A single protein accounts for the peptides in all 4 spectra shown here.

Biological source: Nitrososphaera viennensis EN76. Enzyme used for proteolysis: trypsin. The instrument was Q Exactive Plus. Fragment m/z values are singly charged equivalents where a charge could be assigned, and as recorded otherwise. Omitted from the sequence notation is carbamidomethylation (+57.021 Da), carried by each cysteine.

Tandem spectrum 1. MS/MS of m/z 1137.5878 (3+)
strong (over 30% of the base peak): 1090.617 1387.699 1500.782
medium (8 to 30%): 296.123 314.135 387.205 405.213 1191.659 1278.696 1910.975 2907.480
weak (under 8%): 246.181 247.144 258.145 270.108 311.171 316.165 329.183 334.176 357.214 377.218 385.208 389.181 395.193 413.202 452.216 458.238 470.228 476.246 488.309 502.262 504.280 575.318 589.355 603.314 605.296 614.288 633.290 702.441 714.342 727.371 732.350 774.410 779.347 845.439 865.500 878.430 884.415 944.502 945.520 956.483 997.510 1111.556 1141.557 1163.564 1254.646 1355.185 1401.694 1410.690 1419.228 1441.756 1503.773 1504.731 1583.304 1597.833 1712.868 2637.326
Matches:
1. VFSAVAQAGADRVDIPDTVGYSTPQYITELVK: almost certain
Assigned peaks: 1500.782 -> b15, 1090.617 -> y9, 1387.699 -> b14, 1278.696 -> y11, 1910.975 -> y17, 314.135 -> PDT internal, 296.123 -> PDT-H2O internal, 1191.659 -> y10, 2907.480 -> y27, 405.213 -> b4, 387.205 -> b4-H2O, 1441.756 -> y12, 389.181 -> PQY internal, 2637.326 -> y24, 589.355 -> y5, 247.144 -> b2, 504.280 -> b5, 865.500 -> y7, 334.176 -> b3, 1254.646 -> b13-H2O, 1597.833 -> b16, 316.165 -> b3-H2O, 702.441 -> y6, 488.309 -> y4, 377.218 -> a4, 502.262 -> PQYI internal, 413.202 -> PDTV internal, 470.228 -> PDTVG internal, 1503.773 -> y28++, 329.183 -> SAVA internal, 258.145 -> SAV internal, 575.318 -> b6, 1712.868 -> b17, 246.181 -> y2, 774.410 -> b8, 633.290 -> PDTVGY internal, 603.314 -> PQYIT internal, 1583.304 -> b30++

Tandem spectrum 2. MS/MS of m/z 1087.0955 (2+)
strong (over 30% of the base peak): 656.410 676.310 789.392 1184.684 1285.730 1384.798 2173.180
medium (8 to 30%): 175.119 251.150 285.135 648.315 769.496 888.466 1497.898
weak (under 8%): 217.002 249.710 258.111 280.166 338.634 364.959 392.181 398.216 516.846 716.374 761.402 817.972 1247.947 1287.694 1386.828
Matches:
1. LYDFHIVTGMNIIPTAVIR: almost certain
Assigned peaks: 1384.798 -> y13, 1285.730 -> y12, 676.310 -> b5, 656.410 -> y6, 789.392 -> b6, 1184.684 -> y11, 2173.180 -> precursor, 1497.898 -> y14, 648.315 -> a5, 888.466 -> b7, 769.496 -> y7, 175.119 -> y1, 285.135 -> FH internal, 251.150 -> HI internal, 761.402 -> a6, 817.972 -> y15++, 398.216 -> FHI internal, 392.181 -> b3

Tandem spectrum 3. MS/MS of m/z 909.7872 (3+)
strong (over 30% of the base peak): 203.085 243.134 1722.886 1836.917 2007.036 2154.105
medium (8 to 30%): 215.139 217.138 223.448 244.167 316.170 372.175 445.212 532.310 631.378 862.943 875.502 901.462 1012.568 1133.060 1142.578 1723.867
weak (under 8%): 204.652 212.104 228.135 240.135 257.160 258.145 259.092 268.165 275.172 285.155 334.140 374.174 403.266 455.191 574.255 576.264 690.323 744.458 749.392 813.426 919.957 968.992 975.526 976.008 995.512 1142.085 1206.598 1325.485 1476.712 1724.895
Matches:
1. AMLEEFGINPNEEQLHMIVEKQK: almost certain
Assigned peaks: 1722.886 -> y14, 1836.917 -> y15, 203.085 -> b2, 2007.036 -> y17, 2154.105 -> y18, 243.134 -> LE internal, 1012.568 -> y8, 316.170 -> b3, 372.175 -> LEE internal, 631.378 -> y5, 532.310 -> y4, 875.502 -> y7, 445.212 -> b4, 215.139 -> LE-CO internal, 258.145 -> y2-NH3, 403.266 -> y3, 257.160 -> y2-H2O, 275.172 -> y2, 1206.598 -> y20++, 995.512 -> y17-NH3++, 574.255 -> b5, 212.104 -> NP internal, 374.174 -> MLE internal, 744.458 -> y6, 259.092 -> EE internal, 813.426 -> y13++, 1142.085 -> y19++, 334.140 -> EFG internal, 228.135 -> IN internal, 455.191 -> NPNE internal, 285.155 -> GIN internal

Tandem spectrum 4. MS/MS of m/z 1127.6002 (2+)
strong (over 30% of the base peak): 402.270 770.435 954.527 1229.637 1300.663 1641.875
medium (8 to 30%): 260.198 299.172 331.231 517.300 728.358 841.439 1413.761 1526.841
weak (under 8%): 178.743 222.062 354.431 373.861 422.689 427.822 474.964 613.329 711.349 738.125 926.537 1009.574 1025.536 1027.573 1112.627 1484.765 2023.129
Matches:
1. LNAEGKDLIASDTGVGPVDAALK: almost certain
Assigned peaks: 1300.663 -> y14, 1229.637 -> y13, 1641.875 -> y17, 402.270 -> y4, 770.435 -> y8, 954.527 -> b9, 1413.761 -> y15, 1526.841 -> y16, 299.172 -> b3, 841.439 -> b8, 517.300 -> y5, 728.358 -> b7, 260.198 -> y2, 331.231 -> y3, 926.537 -> y10, 1009.574 -> y11-H2O, 613.329 -> b6, 1484.765 -> b15, 1027.573 -> y11

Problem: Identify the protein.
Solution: 2-isopropylmalate synthase (leuA, A0A060HHN8).

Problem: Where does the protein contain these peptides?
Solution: VFSAVAQAGADRVDIPDTVGYSTPQYITELVK (151-182), AMLEEFGINPNEEQLHMIVEKQK (328-350), LYDFHIVTGMNIIPTAVIR (383-401), LNAEGKDLIASDTGVGPVDAALK (402-424).

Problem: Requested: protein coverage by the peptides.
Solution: 19% coverage, from 97 of 502 residues.